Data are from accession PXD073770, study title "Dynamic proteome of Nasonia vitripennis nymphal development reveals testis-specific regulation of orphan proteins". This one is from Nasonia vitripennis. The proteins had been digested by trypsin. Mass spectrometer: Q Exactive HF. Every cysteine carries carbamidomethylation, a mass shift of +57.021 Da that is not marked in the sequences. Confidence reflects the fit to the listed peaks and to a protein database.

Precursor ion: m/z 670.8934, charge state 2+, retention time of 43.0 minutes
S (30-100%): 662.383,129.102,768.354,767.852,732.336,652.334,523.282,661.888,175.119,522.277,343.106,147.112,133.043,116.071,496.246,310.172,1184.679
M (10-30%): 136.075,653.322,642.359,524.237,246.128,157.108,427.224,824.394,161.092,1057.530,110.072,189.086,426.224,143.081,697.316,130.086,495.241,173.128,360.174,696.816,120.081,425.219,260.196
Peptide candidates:
* RPAGVPLIYQAR (tentative, 60%)
Annotated peaks: 136.075 = Imm-Y, 157.108 = y1-H2O+, 175.119 = y1+, 661.888 = prec-H2O++, 662.383 = prec-NH3++, 1184.679 = y11+